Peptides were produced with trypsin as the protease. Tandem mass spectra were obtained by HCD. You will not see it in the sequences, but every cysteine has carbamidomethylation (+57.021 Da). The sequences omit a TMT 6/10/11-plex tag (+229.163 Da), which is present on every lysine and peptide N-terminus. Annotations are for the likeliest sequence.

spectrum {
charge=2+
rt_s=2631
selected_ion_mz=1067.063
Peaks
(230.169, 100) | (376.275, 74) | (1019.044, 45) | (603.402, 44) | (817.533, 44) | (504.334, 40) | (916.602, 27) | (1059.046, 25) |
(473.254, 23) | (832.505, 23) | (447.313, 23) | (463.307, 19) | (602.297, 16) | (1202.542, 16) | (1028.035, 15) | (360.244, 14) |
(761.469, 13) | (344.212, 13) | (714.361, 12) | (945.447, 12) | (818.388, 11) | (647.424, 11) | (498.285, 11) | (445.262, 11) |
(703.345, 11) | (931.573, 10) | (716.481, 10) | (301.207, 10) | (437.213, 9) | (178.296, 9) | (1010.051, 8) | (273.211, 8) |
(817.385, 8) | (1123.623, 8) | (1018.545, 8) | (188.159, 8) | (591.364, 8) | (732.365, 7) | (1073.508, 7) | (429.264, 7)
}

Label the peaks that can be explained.
cleaved tag (230.169), y1 (376.275), b2 (473.254), y6 (832.505), y2 (447.313), b3 (602.297), b8 (1202.542), y5 (761.469), b1 (344.212), b6 (945.447), y4 (647.424), a2 (445.262), b4 (703.345), y7 (931.573), b5 (817.385), b7 (1073.508)

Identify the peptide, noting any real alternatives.
NEETNQQEVANSLAK (high, 99%)

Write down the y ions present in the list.
y1, y2, y4, y5, y6 and y7.

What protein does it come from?
DnaJ heat shock protein family (Hsp40) member C13 (Dnajc13, D4AFX7, Mus musculus), residues 1571 to 1585.

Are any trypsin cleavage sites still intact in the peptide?
There are none.